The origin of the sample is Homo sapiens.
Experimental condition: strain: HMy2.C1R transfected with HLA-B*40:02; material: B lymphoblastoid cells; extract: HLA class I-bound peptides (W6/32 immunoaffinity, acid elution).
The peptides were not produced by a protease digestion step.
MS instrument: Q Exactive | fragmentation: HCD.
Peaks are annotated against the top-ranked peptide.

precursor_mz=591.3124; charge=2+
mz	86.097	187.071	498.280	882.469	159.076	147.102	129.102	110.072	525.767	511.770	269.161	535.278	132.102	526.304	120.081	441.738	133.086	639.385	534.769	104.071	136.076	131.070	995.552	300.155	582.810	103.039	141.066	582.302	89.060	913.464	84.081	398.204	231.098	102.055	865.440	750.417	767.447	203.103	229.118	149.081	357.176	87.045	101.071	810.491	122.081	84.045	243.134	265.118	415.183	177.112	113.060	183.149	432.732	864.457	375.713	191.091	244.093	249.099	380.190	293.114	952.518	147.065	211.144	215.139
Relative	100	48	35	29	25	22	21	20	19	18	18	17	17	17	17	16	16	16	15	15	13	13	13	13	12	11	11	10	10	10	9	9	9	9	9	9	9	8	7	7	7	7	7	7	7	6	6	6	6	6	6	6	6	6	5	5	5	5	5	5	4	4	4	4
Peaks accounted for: 132.102 y1, 269.161 y2, 398.204 y3, 526.304 y4, 639.385 y5, 767.447 y6, 882.469 y7, 441.738 y7^2+, 995.552 y8, 498.280 y8^2+, 187.071 b2, 300.155 b3, 415.183 b4, 913.464 b8, 525.767 b9^2+, 380.190 y3-18, 750.417 y6-17, 375.713 y6-17^2+, 864.457 y7-18, 865.440 y7-17, 432.732 y7-18^2+, 159.076 a2, 582.302 prec-18^2+, 215.139 internal-EL-28, 229.118 internal-LD, 243.134 internal-EL, 244.093 internal-DQ, 357.176 internal-LDQ, 84.045 immonium E-18, 84.081 immonium K-17, 86.097 immonium L/I, 101.071 immonium Q, 102.055 immonium E, 110.072 immonium H
Rank 1: GELDQLKEHL, 99%
Mods: none; Molecular formula: C51H84N14O18; Precursor mass error: +1.2 ppm; Cleavages seen: 8 of 9; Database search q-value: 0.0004; Protein: DNA-binding protein RFXANK (RFXANK, O14593); Position in protein: 101-110; Organism: Homo sapiens; Observed mass: 1180.610 Da; Stretches of unproven order: G1-E2